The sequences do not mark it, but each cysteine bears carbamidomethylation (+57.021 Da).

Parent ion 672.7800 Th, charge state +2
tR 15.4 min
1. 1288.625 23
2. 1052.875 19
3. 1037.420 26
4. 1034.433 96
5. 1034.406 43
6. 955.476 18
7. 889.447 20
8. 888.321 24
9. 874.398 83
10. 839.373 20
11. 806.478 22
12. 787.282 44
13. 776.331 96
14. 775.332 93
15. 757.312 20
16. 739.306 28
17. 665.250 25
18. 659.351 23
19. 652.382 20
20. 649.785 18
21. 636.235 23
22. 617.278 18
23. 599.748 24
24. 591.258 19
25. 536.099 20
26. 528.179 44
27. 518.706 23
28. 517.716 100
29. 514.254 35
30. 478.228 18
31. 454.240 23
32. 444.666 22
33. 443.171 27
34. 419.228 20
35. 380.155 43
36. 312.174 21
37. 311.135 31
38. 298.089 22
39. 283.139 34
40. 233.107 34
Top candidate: FYCVTCHETK - high, 99%
PTMs: only the fixed ones
Calculated monoisotopic mass: 1343.5638 Da
Precursor error: -13.7 ppm
Explained intensity: 41%
Backbone bonds with an ion: 4 of 9
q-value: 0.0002
Specificity: one end was not made by the enzyme
Residues whose order the peaks leave open: F1-Y2, T5-C6, H7-K10
Identified fragments: 283.139 [a2]; 311.135 [b2]; 443.171 [a3]; 514.254 [y4]; 517.716 [y8^2]; 528.179 [int. TCHE]; 757.312 [y6-H2O]; 775.332 [y6]; 874.398 [y7]; 1034.433 [y8]

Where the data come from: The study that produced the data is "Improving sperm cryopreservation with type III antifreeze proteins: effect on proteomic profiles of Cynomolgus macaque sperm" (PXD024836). Conditions of this sample: organism: Macaca fascicularis; material: sperm. The peptides result from digestion with trypsin. What were the spectra measured on? timsTOF Pro.